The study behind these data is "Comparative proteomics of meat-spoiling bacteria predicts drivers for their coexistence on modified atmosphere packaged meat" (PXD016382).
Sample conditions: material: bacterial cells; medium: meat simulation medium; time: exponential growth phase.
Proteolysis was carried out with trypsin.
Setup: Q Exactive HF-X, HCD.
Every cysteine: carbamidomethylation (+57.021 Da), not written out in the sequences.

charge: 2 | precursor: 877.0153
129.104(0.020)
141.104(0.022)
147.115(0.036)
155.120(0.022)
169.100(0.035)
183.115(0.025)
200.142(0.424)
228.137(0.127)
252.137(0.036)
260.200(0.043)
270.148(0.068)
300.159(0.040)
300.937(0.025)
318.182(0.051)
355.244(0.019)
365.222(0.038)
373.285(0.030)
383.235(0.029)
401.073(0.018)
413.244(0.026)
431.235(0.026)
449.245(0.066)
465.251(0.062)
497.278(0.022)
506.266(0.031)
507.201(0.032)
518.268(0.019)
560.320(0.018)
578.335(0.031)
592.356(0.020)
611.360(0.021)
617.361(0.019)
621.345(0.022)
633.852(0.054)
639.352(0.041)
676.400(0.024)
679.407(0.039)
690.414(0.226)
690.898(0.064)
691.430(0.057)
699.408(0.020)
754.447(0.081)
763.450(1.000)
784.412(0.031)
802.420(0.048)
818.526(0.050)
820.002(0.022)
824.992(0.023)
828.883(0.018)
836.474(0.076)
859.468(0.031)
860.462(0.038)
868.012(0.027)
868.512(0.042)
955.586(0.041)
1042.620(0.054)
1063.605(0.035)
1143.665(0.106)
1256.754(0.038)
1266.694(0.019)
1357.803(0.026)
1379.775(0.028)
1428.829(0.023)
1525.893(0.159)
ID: NIPATITSHKPGYLIK, high, 99%
Elemental formula: C81H133N21O22; Precursor error: +12.9 ppm; Backbone bonds with an ion: 12 of 15; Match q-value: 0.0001; Precursor neutral mass: 1752.016 Da
Labelled peaks: [(147.115, "y1"), (260.200, "y2"), (373.285, "y3"), (818.526, "y7"), (955.586, "y8"), (1042.620, "y9"), (1143.665, "y10"), (1256.754, "y11"), (1357.803, "y12"), (679.407, "y12(2+)"), (1428.829, "y13"), (1525.893, "y14"), (763.450, "y14(2+)"), (228.137, "b2"), (497.278, "b5"), (1063.605, "b10"), (129.104, "y1-H2O"), (754.447, "y14-H2O(2+)"), (592.356, "b6-H2O"), (200.142, "a2"), (868.012, "p-H2O(2+)"), (141.104, "internal PA-CO"), (169.100, "internal PA"), (252.137, "internal PAT-H2O"), (270.148, "internal PAT"), (383.235, "internal IPAT"), (431.235, "internal PGYL"), (868.512, "p-H2O(2+) 13C")]